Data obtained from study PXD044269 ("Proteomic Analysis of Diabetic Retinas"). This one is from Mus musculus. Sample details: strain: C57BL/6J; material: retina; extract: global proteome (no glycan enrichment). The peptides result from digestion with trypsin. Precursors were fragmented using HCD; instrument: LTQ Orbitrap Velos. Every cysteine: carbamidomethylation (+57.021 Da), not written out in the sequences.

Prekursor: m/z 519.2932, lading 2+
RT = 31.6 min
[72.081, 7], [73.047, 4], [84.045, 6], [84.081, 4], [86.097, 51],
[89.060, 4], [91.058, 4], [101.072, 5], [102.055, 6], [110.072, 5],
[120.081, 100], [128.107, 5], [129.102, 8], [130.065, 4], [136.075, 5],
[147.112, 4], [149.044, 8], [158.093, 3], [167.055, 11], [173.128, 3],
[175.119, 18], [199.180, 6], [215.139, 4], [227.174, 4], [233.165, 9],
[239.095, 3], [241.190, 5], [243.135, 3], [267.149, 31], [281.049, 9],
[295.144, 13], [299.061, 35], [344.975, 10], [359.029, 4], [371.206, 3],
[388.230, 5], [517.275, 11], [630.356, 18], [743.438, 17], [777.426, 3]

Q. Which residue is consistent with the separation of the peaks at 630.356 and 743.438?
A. A gap of 113.082 fits leucine or isoleucine (L/I), residue mass 113.084.

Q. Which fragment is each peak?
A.
m/z 175.12: y1
m/z 388.23: y3
m/z 517.28: y4
m/z 630.36: y5
m/z 743.44: y6
m/z 295.14: b2
m/z 158.09: y1-NH3
m/z 371.21: y3-NH3
m/z 267.15: a2
m/z 199.18: internal LL-CO
m/z 215.14: internal LE-CO
m/z 227.17: internal LL
m/z 243.14: internal LE
m/z 72.08: imm. V
m/z 84.05: imm. E-H2O
m/z 86.10: imm. L/I
m/z 102.06: imm. E
m/z 120.08: imm. F

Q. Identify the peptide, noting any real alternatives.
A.
- FFLLENVR	firm

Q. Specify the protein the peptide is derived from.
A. DNA (cytosine-5)-methyltransferase 1 (Dnmt1, P13864), residues 1265 to 1272.

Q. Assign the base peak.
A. m/z 120.081 is labelled imm. F, which refers to the immonium ion of phenylalanine.